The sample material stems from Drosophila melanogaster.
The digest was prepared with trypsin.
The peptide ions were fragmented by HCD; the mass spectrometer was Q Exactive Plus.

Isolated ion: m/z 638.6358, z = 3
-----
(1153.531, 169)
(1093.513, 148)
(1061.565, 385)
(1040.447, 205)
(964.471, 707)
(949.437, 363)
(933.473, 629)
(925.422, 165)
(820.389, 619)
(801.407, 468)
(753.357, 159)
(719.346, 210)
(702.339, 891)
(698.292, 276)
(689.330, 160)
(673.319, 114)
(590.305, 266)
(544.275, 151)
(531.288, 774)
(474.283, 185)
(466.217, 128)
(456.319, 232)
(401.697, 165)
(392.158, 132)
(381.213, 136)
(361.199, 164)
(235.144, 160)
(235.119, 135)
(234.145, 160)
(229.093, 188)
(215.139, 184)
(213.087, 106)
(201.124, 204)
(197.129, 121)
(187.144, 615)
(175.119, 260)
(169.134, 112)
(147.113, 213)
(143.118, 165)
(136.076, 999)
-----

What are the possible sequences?
NNYQQLLDNLGEHC(+125.05)K (confidence 90%)

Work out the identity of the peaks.
m/z 136.076: imm Y
m/z 147.113: y1
m/z 229.093: b2
m/z 392.158: b3
m/z 689.330: y11-NH3²⁺
m/z 698.292: y5
m/z 753.357: y12-NH3²⁺
m/z 925.422: y7
m/z 1040.447: y8
m/z 1153.531: y9
Probable co-eluting peptide: HPQAGVETEYVC(+125.05)LWR (3+), giving y1 175.119, b2 235.119, y2 361.199, y3 474.283, b6 590.305, y4 702.339, b7 719.346, y5 801.407, b9 949.437, y6 964.471, y7 1093.513